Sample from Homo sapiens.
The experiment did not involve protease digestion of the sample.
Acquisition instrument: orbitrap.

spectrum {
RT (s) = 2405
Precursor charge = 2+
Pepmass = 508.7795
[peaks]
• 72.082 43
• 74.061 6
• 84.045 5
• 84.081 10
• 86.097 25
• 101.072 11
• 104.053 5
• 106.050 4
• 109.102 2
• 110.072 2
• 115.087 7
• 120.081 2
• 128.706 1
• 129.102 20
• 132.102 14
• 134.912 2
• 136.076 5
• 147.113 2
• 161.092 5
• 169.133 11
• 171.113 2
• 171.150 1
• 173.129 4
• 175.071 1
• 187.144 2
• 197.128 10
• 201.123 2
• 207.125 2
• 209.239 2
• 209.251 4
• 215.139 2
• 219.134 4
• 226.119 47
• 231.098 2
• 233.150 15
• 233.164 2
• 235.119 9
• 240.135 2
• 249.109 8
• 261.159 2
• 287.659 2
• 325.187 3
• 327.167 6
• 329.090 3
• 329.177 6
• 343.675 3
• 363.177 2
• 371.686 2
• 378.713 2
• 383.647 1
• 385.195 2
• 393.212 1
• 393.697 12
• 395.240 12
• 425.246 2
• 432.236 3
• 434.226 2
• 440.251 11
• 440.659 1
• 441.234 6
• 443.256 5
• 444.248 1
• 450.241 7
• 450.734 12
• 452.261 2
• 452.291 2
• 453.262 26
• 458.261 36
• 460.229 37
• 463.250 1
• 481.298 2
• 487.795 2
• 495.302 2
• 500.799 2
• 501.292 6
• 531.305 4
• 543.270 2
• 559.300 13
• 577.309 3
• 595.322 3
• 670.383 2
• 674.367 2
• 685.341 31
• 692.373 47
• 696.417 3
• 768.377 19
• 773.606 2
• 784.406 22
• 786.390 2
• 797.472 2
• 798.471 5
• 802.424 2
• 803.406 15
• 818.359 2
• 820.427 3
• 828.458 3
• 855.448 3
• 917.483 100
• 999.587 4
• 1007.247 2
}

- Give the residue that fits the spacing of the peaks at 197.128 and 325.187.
  gap=128.059; residue=glutamine (Q); residue mass=128.059

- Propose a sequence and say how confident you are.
  VPQPHPQTL - 0.99

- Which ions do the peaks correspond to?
  132.102 [y_1], 233.150 [y_2], 458.261 [y_4], 595.322 [y_5], 692.373 [y_6], 820.427 [y_7], 917.483 [y_8], 197.128 [b_2], 325.187 [b_3], 559.300 [b_5], 784.406 [b_7], 215.139 [y_2-H2O], 440.251 [y_4-H2O], 441.234 [y_4-NH3], 577.309 [y_5-H2O], 674.367 [y_6-H2O], 802.424 [y_7-H2O], 803.406 [y_7-NH3], 450.241 [y_8-H2O 2+], 450.734 [y_8-NH3 2+], 434.226 [b_8-H2O 2+], 169.133 [a_2], 531.305 [a_5], 207.125 [PH-CO internal], 226.119 [PQ internal], 235.119 [PH internal], 327.167 [PQT internal], 363.177 [QPH internal], 460.229 [PQPH internal], 685.341 [PQPHPQ internal], 72.082 [immonium V], 74.061 [immonium T], 84.045 [immonium Q-NH3], 86.097 [immonium L/I], 101.072 [immonium Q], 110.072 [immonium H]

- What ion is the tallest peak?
  The signal at m/z 917.483 corresponds to y_8, namely the last 8 residues (PQPHPQTL), charge 1+.

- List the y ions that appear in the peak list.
  y1, y2, y4, y5, y6, y7 and y8.

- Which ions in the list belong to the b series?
  b2, b3, b5 and b7.